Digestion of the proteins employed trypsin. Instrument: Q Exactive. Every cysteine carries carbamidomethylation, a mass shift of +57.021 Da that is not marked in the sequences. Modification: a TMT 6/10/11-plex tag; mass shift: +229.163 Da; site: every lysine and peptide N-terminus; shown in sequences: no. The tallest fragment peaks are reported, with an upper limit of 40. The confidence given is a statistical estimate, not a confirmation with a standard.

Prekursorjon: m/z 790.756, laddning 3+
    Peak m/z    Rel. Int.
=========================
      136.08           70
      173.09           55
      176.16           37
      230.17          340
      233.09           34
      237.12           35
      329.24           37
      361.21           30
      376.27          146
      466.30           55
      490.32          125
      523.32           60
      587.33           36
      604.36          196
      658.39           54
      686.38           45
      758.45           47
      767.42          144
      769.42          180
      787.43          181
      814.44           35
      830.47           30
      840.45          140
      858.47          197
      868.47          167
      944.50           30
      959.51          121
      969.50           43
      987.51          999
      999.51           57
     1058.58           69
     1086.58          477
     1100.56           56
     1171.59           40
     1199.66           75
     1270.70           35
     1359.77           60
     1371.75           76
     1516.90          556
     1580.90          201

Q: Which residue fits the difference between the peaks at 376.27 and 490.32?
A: The separation is 114.05, consistent with asparagine (N) at residue mass 114.04.

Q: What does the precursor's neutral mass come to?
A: A neutral mass of 2369.246 Da follows from (m/z − 1.00728) × 3.

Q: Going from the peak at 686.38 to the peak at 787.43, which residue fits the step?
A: A residue mass of 101.05, that of threonine (T), matches the observed gap of 101.05.

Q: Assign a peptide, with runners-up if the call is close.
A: VHGYTAEVIATMTYNNK - confident, 99%

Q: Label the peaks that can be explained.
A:
m/z 136.08: immonium Y
m/z 173.09: int(TA)
m/z 230.17: tag ion
m/z 233.09: int(TM)
m/z 329.24: b(1)
m/z 376.27: y(1)
m/z 466.30: b(2)
m/z 490.32: y(2)
m/z 523.32: b(3)
m/z 587.33: y(3)-NH3
m/z 604.36: y(3)
m/z 658.39: a(4)
m/z 686.38: b(4)
m/z 767.42: y(4)
m/z 769.42: b(5)-H2O
m/z 787.43: b(5)
m/z 830.47: a(6)
m/z 840.45: b(6)-H2O
m/z 858.47: b(6)
m/z 868.47: y(5)
m/z 959.51: a(7)
m/z 969.50: b(7)-H2O
m/z 987.51: b(7)
m/z 999.51: y(6)
m/z 1058.58: a(8)
m/z 1086.58: b(8)
m/z 1100.56: y(7)
m/z 1171.59: y(8)
m/z 1199.66: b(9)
m/z 1270.70: b(10)
m/z 1371.75: b(11)

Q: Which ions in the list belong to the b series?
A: b1, b2, b3, b4, b5, b6, b7, b8, b9, b10 and b11.

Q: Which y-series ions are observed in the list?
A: y1, y2, y3, y4, y5, y6, y7 and y8.

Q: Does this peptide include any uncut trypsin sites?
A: Zero.